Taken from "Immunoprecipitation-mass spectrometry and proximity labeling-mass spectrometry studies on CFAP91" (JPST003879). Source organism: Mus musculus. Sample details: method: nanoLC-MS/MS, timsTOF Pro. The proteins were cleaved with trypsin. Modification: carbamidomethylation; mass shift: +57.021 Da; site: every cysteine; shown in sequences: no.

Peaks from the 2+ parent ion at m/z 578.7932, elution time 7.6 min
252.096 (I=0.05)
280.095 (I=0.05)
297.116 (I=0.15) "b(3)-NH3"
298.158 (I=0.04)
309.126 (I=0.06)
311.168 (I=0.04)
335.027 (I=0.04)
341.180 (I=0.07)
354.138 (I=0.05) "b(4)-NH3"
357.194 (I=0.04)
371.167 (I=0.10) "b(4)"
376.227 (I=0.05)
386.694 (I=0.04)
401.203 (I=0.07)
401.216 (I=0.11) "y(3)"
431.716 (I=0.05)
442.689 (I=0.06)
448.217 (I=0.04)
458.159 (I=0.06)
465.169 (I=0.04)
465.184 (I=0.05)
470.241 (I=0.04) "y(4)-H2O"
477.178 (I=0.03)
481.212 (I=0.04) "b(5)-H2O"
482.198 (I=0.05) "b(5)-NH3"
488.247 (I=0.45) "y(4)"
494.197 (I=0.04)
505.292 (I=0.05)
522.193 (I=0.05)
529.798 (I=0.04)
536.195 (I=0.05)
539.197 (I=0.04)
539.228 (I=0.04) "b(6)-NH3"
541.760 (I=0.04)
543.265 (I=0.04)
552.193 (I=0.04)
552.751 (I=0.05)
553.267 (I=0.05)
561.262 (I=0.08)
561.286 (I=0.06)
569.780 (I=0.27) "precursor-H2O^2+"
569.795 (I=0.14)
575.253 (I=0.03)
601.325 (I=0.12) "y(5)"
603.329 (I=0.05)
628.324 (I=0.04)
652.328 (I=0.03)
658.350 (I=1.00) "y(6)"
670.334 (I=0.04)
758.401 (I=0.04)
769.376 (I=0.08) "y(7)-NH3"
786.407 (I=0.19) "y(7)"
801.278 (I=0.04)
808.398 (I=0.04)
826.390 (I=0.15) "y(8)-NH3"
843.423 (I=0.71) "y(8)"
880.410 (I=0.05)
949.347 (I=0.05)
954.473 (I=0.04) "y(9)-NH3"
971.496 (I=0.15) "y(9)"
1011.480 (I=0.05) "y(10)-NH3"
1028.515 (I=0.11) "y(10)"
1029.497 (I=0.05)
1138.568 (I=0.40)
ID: QGQGQGLSPER
ID confidence: 99%
Modified residues: none | Share of listed intensity explained: 61% | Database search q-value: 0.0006 | Residues the ladder does not order: P9-R11